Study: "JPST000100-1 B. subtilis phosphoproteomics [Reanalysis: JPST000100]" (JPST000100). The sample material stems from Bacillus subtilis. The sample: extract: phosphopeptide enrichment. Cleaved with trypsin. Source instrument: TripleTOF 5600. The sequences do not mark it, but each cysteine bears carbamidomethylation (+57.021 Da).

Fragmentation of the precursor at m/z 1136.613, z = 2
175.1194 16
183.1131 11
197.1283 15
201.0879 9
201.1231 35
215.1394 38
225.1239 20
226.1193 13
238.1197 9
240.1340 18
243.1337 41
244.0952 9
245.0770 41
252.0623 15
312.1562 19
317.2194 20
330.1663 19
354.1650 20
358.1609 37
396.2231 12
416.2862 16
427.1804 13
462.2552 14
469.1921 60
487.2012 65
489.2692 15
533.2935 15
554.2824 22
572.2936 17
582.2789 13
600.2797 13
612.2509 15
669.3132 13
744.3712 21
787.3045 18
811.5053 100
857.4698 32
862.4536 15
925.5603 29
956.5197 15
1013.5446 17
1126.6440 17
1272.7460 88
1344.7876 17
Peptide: EIEDISELAPLHNPANIVGIK - good
Mods: none | Explained intensity: 67% | Bonds covered: 8 of 20 | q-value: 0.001 | Species: Bacillus subtilis | Neutral mass: 2271.211 Da | Stretches of unproven order: E1-I2, E3-D4, S6-A9, P10-H12, P14-I17, G19-K21
Identified fragments: 317.2194: y3, 416.2862: y4, 811.5053: y8, 925.5603: y9, 1272.7460: y12, 243.1337: b2, 487.2012: b4, 600.2797: b5, 225.1239: b2-H2O, 354.1650: b3-H2O, 469.1921: b4-H2O, 582.2789: b5-H2O, 669.3132: b6-H2O, 215.1394: a2, 572.2936: a5, 183.1131: int. IS-H2O, 201.1231: int. IS, 245.0770: int. ED, 312.1562: int. ISE-H2O, 330.1663: int. ISE, 358.1609: int. IED, 396.2231: int. PANI